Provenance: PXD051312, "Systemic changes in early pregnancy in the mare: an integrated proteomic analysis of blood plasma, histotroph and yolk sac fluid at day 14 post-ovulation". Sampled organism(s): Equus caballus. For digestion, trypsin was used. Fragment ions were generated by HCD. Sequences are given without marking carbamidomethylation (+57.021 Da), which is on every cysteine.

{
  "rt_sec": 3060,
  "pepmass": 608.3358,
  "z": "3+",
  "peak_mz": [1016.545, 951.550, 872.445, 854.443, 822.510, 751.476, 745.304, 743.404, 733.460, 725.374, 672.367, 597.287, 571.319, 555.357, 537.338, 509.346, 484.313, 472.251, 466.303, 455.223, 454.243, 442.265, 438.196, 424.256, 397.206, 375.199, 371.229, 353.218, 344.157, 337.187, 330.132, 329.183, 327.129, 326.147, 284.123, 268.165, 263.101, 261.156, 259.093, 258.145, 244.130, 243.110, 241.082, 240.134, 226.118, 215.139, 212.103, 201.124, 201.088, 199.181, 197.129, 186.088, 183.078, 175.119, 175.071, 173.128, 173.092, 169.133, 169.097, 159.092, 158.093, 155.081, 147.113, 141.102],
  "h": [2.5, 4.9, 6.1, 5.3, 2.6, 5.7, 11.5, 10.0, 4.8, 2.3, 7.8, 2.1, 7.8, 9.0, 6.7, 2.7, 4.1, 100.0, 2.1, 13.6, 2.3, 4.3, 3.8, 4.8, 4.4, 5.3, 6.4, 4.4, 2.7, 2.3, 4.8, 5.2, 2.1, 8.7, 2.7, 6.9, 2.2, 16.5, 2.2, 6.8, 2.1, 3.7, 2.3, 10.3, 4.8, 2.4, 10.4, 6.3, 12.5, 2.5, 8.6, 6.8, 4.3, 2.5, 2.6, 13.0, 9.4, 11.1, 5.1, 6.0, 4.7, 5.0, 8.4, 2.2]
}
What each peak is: 147.113 y1 +K, 261.156 y2 +N, 375.199 y3 +N, 472.251 y4 +P, 571.319 y5 +V, 672.367 y6 +T, 743.404 y7 +A, 872.445 y8 +E, 258.145 b2 +EK, 371.229 b3 +L, 484.313 b4 +I, 751.476 b7 +APV, 822.510 b8 +A, 951.550 b9 +E, 244.130 y2-17, 454.243 y4-18, 455.223 y4-17, 854.443 y8-18, 240.134 b2-18, 353.218 b3-18, 466.303 b4-18, 537.338 b5-18, 733.460 b7-18, 141.102 int(AP-28), 155.081 int(AT-18), 169.097 int(AP), 169.133 int(PV-28), 173.092 int(AT), 173.128 int(TV-28), 183.078 int(AE-18), 197.129 int(PV), 201.088 int(AE), 201.124 int(TV), 212.103 int(PN), 241.082 int(EE-18), 259.093 int(EE), 268.165 int(APV), 326.147 int(PNN), 330.132 int(AEE), 397.206 int(PVAE), 597.287 int(PVAEEA)
Proposed peptides:
#1 EKLIAPVAEEATVPNNK (near certain, 99%)
Elemental formula: C80H135N21O27
Monoisotopic mass: 1821.9836 Da
Cleavages seen: 13 of 16
Protein: L-lactate dehydrogenase (LDHB, A0A3Q2LJK9)
Residues: 63-79
Residues the ladder does not order: E1-K2, A5-V7